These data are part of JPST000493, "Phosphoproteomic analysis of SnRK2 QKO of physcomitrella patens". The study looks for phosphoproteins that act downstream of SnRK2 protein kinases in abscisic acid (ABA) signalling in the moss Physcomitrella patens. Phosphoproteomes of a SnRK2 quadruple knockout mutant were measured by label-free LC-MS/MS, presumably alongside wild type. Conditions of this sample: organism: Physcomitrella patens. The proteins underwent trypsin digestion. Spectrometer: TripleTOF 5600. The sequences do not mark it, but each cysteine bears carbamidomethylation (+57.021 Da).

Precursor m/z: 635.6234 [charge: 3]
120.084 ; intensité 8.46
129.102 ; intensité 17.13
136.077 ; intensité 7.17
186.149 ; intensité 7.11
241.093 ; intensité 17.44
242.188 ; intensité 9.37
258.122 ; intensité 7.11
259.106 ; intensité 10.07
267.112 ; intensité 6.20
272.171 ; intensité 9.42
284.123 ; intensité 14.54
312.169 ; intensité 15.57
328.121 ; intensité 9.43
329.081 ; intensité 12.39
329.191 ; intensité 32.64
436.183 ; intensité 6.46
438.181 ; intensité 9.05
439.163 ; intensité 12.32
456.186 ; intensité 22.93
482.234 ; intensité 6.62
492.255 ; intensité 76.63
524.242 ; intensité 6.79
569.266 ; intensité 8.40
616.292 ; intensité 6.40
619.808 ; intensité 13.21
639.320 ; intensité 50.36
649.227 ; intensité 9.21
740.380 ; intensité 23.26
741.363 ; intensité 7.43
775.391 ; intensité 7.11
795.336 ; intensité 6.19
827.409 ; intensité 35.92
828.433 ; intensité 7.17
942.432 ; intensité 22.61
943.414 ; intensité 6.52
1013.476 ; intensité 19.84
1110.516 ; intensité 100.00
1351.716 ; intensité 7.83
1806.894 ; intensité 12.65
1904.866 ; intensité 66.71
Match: SGNS(+79.97)GALKPADSTFYGPR
Confidence: toss-up
Other possibilities: S(+79.97)GNSGALKPADSTFYGPR (toss-up)
Precursor neutral mass: 1903.848 Da
Peak labels under the best match: y2 = 272.17, y3 = 329.19, y4 = 492.26, y5 = 639.32, y6 = 740.38, y7 = 827.41, y8 = 942.43, y9 = 1013.48, y10 = 1110.52, y11^2 = 619.81, y12 = 1351.72, b3 = 259.11, b8 = 795.34, y3-NH3 = 312.17, b3-H2O = 241.09, b4-H3PO4 = 328.12, b6-H3PO4 = 456.19, b7-H3PO4 = 569.27, b7-H2O = 649.23, b9-NH3^2 = 438.18, int(LK) = 242.19, int(PAD) = 284.12, Y immonium = 136.08